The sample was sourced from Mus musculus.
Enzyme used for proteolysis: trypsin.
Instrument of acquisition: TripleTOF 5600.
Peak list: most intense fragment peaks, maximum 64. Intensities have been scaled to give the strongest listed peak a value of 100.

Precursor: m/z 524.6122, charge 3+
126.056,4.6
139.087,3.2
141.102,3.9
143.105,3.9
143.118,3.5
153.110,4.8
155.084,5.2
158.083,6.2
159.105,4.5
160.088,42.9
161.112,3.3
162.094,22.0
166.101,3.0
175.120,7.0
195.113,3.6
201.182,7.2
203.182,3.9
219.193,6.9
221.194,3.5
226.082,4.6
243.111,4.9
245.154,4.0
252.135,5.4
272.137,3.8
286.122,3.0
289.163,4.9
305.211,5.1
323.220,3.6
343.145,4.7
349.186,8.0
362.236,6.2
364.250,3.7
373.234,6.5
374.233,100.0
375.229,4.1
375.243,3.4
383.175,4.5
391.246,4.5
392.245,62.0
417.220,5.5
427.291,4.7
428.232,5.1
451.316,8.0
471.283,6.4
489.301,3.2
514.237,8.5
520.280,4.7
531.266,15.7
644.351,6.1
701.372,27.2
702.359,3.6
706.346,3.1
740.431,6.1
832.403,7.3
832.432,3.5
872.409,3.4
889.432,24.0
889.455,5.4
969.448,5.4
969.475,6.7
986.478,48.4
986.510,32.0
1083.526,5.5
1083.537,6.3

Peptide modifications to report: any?
Yes, the peptide has an iTRAQ 8-plex tag on the N-terminus.

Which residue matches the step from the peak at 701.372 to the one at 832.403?
The gap comes to 131.031. The residue that fits is methionine (M), residue mass 131.040.

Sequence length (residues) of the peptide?
A total of 12 residues.

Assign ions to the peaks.
175.120 -> y1; 289.163 -> y2; 417.220 -> y3; 531.266 -> y4; 644.351 -> y5; 701.372 -> y6; 832.403 -> y7; 889.432 -> y8; 986.478 -> y9; 1083.537 -> y10; 392.245 -> b1; 489.301 -> b2; 740.431 -> b5; 272.137 -> y2-17; 514.237 -> y4-17; 872.409 -> y8-17; 969.448 -> y9-17; 471.283 -> b2-18; 364.250 -> a1; 252.135 -> int. PPG; 286.122 -> int. PGM; 343.145 -> int. PGMG; 349.186 -> int. PPPG; 383.175 -> int. PPGM; 305.211 -> intact tag

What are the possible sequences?
[+304.2054]-SPPPGMGLNQNR (0.99)

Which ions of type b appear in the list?
b1, b2 and b5.

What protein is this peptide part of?
Splicing factor, proline- and glutamine-rich (Sfpq, Q8VIJ6), residues 33 to 44.